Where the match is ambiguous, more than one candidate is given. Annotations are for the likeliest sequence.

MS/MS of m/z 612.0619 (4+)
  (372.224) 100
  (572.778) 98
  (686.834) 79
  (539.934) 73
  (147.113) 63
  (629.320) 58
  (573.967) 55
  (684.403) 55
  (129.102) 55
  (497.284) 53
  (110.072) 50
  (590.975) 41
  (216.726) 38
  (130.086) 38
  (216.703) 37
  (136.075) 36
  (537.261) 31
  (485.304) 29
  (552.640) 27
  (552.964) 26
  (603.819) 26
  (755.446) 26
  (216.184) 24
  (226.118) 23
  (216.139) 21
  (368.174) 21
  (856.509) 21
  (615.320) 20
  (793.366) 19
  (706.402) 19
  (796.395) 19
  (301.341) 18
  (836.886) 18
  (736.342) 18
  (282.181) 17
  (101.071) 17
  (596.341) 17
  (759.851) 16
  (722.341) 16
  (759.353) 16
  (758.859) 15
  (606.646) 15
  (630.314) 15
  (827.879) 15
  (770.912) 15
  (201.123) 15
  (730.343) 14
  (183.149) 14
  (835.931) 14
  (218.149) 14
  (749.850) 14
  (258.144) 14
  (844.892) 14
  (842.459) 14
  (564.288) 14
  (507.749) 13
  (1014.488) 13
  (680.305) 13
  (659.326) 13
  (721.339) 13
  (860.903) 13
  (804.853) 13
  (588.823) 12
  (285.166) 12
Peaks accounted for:
* 147.113 = y1 +K
* 372.224 = y3 +PQ
* 485.304 = y4 +L
* 684.403 = y6 +AQ
* 755.446 = y7 +A
* 285.166 = b3 +GAR
* 706.402 = b8
* 537.261 = b11^2+ +HDN(deam)
* 572.778 = b12^2+ +A
* 629.320 = b13^2+ +I
* 686.834 = b14^2+ +D
* 730.343 = b15^2+ +S
* 758.859 = b16^2+ +G
* 129.102 = y1-H2O
* 130.086 = y1-NH3
* 258.144 = y2-NH3
* 596.341 = y5-NH3
* 721.339 = b15-H2O^2+
* 749.850 = b16-H2O^2+
* 793.366 = b17-H2O^2+
* 836.886 = b18-H2O^2+
* 101.071 = a2
* 226.118 = PQ internal
* 110.072 = H immonium
Suggested sequence: GARPGPGLHDN(deam)AIDSGSSAAQLPQK, probability 85%; alternatively none of these, probability 15%
Elemental formula: C102H165N33O37
Monoisotopic mass: 2444.2044 Da
Bonds covered: 13 of 24
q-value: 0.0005
From protein: Syndecan-3 (Sdc3, Q64519)
Protein positions: 353-377
Organism: Mus musculus
Residues the ladder does not order: G1-R3, P4-L8, H9-N11, A20-Q21, P23-Q24

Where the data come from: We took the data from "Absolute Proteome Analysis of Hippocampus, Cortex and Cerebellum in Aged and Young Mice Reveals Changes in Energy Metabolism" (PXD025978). Taxonomy: Mus musculus. Conditions of this sample: strain: C57BL/10J; extract: SDS lysate, MED FASP LysC and trypsin digest. The proteins underwent trypsin digestion. Spectra from Q Exactive HF, fragmentation method HCD.